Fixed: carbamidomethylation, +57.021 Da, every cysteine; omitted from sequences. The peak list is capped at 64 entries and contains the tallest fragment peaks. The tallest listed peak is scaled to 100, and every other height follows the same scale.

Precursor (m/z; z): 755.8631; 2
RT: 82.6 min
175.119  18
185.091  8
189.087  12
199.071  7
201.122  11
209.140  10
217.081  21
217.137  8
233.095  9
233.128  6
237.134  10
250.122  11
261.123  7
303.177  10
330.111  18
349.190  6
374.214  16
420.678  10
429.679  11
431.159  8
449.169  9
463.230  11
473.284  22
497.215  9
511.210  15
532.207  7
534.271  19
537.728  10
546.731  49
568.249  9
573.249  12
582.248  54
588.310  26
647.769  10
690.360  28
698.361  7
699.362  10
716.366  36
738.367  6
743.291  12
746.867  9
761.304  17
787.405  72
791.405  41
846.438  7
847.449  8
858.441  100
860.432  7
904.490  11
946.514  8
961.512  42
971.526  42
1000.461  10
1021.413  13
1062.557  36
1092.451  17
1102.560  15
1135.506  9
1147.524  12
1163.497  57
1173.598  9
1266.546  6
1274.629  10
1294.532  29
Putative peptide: DTMTTGLTGVANMAK
Certainty: 99%
Modifications: none
Monoisotopic mass: 1509.7167 Da
Error: -3.4 ppm
Share of listed intensity explained: 25%
Backbone bonds with an ion: 9 of 14
From protein: Perilipin-4 (Plin4, A0A3L7HKZ8)
Residues: 826-840
Precursor neutral mass: 1509.712 Da
Order not shown by the fragments: D1-T2, M3-T4, G9-V10, M13-K15
Peaks accounted for: 189.09 a2; 199.07 b2-18; 201.12 y2-17; 217.08 b2; 330.11 b3-18; 349.19 y3; 431.16 b4-18; 449.17 b4; 463.23 y4; 532.21 b5-18; 534.27 y5; 690.36 y7; 746.87 precursor-18^2; 791.41 y8; 904.49 y9; 961.51 y10; 1062.56 y11
Probable second peptide in the scan: ADRDESSPYAAMLAAQDVAQR/3 at m/z 755.69, with 175.12 y1; 303.18 y2; 374.21 y3; 473.28 y4; 588.31 y5; 716.37 y6; 761.30 b7; 787.41 y7; 858.44 y8; 971.53 y9; 1092.45 b10; 1102.56 y10; 1163.50 b11; 1173.60 y11; 1294.53 b12

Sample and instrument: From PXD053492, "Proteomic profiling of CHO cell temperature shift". Sample from Cricetulus griseus. Proteins were proteolysed with trypsin. The instrument in this experiment was Orbitrap Eclipse; ions were fragmented by HCD.